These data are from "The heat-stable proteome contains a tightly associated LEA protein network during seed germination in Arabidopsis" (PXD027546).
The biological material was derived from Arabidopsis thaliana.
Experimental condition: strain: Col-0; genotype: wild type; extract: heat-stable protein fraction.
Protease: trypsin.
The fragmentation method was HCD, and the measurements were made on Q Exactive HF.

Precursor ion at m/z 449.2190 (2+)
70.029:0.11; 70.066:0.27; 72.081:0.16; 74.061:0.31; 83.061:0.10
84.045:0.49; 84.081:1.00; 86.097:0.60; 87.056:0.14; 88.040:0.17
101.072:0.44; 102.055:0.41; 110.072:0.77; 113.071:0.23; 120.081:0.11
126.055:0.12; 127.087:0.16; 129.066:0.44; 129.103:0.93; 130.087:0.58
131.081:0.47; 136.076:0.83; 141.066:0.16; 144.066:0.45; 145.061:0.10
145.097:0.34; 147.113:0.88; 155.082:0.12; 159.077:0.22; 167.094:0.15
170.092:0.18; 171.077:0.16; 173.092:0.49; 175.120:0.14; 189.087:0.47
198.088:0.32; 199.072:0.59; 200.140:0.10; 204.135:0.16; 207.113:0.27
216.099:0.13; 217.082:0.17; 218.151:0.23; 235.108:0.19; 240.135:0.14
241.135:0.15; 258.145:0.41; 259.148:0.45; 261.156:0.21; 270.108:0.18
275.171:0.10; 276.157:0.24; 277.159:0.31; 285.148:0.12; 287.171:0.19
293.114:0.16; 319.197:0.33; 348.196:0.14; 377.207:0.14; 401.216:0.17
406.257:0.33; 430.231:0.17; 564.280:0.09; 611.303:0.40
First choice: AGSAYETAK (confident, 99%)
Modified residues: none; Calculated mass: 896.4240 Da; Mass error: -0.6 ppm; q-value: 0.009; Order not fixed by the main ion series: A1-G2, Y5-E6
Peak labels:
74.061,imm(T)
84.045,imm(E-H2O)
84.081,imm(K-NH3)
101.072,a2
102.055,imm(E)
129.066,b2
129.103,y1-H2O
130.087,y1-NH3
136.076,imm(Y)
147.113,y1
198.088,b3-H2O
200.140,y2-H2O
216.099,b3
218.151,y2
319.197,y3
430.231,y4-H2O
611.303,y5